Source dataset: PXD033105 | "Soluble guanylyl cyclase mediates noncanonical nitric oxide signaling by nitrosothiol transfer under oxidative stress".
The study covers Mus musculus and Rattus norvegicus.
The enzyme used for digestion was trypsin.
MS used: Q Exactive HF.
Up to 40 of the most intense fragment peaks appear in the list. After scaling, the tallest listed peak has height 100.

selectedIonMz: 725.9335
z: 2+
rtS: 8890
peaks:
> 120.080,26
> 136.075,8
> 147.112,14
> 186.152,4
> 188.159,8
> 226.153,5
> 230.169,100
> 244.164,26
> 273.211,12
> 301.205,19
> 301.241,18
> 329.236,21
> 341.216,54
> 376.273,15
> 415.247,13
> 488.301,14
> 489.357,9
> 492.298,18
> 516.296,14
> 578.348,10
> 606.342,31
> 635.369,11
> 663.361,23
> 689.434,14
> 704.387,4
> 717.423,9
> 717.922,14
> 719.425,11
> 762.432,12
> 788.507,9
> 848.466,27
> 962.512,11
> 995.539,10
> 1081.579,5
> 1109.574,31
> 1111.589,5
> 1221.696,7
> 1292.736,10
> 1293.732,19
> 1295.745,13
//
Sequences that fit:
#1 (tmt)-ANTFVAELK(tmt) (0.99)
Calculated mass: 1449.8597 Da
Precursor error: -5.0 ppm
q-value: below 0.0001
Annotation:
- Imm-F, 120.080
- cleaved tag, 230.169
- a1, 273.211
- b1, 301.205
- y1, 376.273
- b2, 415.247
- a3, 488.301
- y2, 489.357
- b3, 516.296
- a4, 635.369
- b4, 663.361
- y4, 689.434
- precursor-17^2, 717.423
- precursor-17^2+i, 717.922
- b5, 762.432
- y5, 788.507
- b7, 962.512